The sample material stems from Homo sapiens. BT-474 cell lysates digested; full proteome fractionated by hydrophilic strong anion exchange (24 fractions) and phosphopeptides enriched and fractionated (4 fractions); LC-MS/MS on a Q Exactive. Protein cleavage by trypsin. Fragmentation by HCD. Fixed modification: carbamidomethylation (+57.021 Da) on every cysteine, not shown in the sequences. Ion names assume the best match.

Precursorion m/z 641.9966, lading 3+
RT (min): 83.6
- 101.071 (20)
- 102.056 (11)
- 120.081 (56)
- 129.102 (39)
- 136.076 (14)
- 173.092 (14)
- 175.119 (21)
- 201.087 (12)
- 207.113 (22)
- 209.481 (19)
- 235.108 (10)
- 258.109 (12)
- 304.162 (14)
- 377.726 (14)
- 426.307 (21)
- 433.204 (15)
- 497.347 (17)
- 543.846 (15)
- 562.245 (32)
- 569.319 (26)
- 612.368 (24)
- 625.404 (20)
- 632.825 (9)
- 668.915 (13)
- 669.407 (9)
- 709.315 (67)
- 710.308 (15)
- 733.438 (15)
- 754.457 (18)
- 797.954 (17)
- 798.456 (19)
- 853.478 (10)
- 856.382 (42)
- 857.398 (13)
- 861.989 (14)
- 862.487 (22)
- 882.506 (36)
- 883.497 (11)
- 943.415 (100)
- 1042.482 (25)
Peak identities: y1 175.12; y2 304.16; y3 433.20; y4 562.25; y5 709.32; y6 856.38; y7 943.42; y8 1042.48; b4 426.31; b5 497.35; b6 625.40; b7++ 377.73; b8 882.51; internal SF-CO 207.11; internal SF 235.11; internal QE 258.11; imm. Q 101.07; imm. E 102.06; imm. F 120.08
Proposed peptides:
1) KALLAQEQVSFFEEER	almost certain
Elemental formula: C86H134N22O28
Calculated monoisotopic mass: 1922.9738 Da
Error: -3.0 ppm
Share of listed intensity explained: 61%
Cleavages seen: 12 of 15
Source protein: Citron Rho-interacting kinase (CIT, O14578)
Location: 131-146
Neutral mass: 1922.968 Da
Order not fixed by the main ion series: K1-L4